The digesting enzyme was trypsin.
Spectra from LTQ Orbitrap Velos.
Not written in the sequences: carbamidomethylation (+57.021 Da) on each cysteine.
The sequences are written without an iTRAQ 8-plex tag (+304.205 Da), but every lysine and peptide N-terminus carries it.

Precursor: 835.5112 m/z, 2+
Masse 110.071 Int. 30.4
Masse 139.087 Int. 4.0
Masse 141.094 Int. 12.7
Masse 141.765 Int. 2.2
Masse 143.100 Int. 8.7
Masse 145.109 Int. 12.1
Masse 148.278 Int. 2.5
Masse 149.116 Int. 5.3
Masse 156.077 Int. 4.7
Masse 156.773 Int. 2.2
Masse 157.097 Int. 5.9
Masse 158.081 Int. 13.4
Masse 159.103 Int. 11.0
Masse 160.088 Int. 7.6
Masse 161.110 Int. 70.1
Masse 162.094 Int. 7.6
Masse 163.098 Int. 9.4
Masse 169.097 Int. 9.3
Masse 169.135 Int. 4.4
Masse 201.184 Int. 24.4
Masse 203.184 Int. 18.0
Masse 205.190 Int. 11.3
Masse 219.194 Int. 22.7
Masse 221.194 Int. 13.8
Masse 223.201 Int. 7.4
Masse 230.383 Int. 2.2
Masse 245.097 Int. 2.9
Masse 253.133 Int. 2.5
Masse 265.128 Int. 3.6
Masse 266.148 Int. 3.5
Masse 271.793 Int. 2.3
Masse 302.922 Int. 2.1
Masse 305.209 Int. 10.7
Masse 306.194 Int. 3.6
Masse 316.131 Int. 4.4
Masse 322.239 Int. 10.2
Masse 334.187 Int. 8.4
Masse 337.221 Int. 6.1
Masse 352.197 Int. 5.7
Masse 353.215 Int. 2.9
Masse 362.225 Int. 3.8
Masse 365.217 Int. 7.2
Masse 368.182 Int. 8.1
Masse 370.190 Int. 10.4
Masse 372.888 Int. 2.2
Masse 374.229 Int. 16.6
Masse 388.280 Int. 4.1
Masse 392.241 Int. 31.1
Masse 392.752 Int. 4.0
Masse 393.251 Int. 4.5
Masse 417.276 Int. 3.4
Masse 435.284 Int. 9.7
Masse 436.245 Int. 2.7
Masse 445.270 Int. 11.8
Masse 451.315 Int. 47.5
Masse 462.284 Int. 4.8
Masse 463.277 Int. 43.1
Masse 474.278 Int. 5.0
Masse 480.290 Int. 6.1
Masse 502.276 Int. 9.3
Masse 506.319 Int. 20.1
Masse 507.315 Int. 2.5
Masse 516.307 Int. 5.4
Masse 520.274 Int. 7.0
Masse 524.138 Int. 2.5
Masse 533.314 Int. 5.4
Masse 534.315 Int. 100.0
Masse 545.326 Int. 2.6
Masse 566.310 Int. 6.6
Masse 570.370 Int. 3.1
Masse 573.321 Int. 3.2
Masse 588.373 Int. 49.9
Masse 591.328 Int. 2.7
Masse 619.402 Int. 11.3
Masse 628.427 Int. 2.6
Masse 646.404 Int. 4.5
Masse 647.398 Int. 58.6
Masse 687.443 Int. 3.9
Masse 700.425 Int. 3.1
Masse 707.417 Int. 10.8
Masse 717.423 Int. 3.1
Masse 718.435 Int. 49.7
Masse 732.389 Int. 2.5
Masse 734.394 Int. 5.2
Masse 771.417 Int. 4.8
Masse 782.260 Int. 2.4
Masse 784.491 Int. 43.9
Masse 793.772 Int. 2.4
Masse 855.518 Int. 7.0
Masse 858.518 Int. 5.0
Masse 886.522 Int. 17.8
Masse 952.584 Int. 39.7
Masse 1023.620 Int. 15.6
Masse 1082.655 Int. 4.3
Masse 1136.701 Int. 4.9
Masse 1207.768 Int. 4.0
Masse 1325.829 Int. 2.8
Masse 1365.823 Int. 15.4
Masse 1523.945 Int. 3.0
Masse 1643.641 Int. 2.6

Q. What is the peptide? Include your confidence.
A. SAAIAPAPVHK
Confidence in the match: 99%

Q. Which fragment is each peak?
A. [(451.315, "y1 +K"), (588.373, "y2 +H"), (687.443, "y3 +V"), (784.491, "y4 +P"), (855.518, "y5 +A"), (952.584, "y6 +P"), (1023.620, "y7 +A"), (1136.701, "y8 +I"), (392.241, "b1 +S"), (463.277, "b2 +A"), (534.315, "b3 +A"), (647.398, "b4 +I"), (718.435, "b5 +A"), (886.522, "b7 +PA"), (1082.655, "b9 +PV"), (445.270, "b2-H2O"), (516.307, "b3-H2O"), (700.425, "b5-H2O"), (435.284, "a2"), (506.319, "a3"), (619.402, "a4"), (169.097, "int(AP)"), (266.148, "int(PAP)"), (334.187, "int(PVH)"), (353.215, "int(AIAP)"), (365.217, "int(PAPV)"), (502.276, "int(PAPVH)"), (110.071, "imm H"), (305.209, "intact tag")]

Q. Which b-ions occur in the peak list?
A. b1, b2, b3, b4, b5, b7 and b9.

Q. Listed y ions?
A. y1, y2, y3, y4, y5, y6, y7 and y8.

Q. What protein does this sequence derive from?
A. 60S ribosomal protein L13 (PTTT1_LOCUS20560, A0A8J9X4C2), residues 23 to 33.

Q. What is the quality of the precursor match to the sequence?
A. The deviation from the calculated m/z of 835.5141 is -3.5 ppm.